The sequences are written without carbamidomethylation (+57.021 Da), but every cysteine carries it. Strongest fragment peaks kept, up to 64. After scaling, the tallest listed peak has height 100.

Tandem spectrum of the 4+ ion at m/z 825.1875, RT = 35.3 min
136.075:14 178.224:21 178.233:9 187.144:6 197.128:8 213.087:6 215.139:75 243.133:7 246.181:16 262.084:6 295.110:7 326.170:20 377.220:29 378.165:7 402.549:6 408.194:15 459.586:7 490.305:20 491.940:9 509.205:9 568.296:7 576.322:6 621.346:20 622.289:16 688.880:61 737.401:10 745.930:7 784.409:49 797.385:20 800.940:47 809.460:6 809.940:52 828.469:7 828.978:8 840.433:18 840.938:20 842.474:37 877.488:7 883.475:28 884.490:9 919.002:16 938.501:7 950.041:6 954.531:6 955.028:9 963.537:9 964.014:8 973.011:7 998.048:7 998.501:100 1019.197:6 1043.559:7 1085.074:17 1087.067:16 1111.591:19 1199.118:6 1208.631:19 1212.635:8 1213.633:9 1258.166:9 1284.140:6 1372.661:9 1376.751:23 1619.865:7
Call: EIPDLLEKGERLPQPPICTIDVYMIMVK, probability 99%
Modifications: only the fixed ones
Formula: C148H245N35O43S3
Explained intensity: 72%
Bond coverage: 13 of 27
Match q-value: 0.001
Source protein: Receptor tyrosine-protein kinase erbB-2 (ERBB2, P04626)
Taxon: Homo sapiens
Measured neutral mass: 3296.721 Da
Fragment annotation:
998.501 → y_8
215.139 → a_2
688.880 → b_12-NH3++
809.940 → b_14++
784.409 → y_6
800.940 → b_14-H2O++
377.220 → y_3
883.475 → y_7
1376.751 → b_12-NH3
490.305 → y_4
621.346 → y_5
326.170 → int IPD
840.938 → y_14++ isotope
1111.591 → y_9
840.433 → y_14++
1085.074 → b_19-H2O++
246.181 → y_2
408.194 → int YMI
136.075 → imm(Y)
737.401 → b_13-NH3++
1213.633 → y_10 isotope
509.205 → int DVYM
955.028 → b_17-NH3++
963.537 → b_17++
1372.661 → y_11
1212.635 → y_10
1043.559 → b_18++
295.110 → int YM
378.165 → int DVY
243.133 → b_2
568.296 → b_5
1199.118 → b_21-H2O++
262.084 → int CT
213.087 → int PD
954.531 → b_17-H2O++
1019.197 → y_26+++

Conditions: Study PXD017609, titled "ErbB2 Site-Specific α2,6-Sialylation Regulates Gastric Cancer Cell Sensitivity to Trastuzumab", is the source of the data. Derived from Homo sapiens. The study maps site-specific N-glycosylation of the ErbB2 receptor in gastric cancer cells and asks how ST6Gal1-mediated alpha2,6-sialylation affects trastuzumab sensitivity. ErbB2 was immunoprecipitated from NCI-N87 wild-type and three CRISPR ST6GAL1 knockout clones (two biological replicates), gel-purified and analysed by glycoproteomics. The proteins underwent trypsin digestion. Acquisition details: instrument Orbitrap Fusion, fragmentation HCD.